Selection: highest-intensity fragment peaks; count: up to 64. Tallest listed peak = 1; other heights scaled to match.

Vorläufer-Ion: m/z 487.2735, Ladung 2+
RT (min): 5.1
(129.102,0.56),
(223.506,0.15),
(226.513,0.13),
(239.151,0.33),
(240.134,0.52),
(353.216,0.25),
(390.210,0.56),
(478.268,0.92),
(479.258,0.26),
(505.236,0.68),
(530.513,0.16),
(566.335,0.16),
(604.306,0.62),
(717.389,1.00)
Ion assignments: 390.210 y(4); 505.236 y(5) +D; 604.306 y(6) +V; 717.389 y(7) +L; 239.151 b(2)-H2O; 240.134 b(2)-NH3; 353.216 b(3)-NH3; 566.335 b(5)-H2O; 478.268 prec-H2O 2+
Possible identities:
1. QKLVDTGGR, probability 99%
Modifications: none
Formula: C40H72N14O14
Precursor mass error: -2.9 ppm
Intensity explained: 80%
Bonds covered: 4 of 8
From protein: Large ribosomal subunit protein bL31 (rpmE, A0A4P9CF31)
Position in protein: 47-55
Organism: Eubacterium maltosivorans
Observed mass: 972.532 Da
Stretches of unproven order: Q1-K2, T6-R9

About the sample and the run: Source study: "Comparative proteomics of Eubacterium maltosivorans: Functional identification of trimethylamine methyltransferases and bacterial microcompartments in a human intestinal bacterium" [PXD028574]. The sample is from Eubacterium maltosivorans. The sample: material: cells; medium: basal medium with 2.5 g/L peptone and 2.5 g/L yeast extract; time: late exponential phase. The peptides come from proteins digested with trypsin. Recorded with HCD fragmentation (instrument: Orbitrap Exploris 480).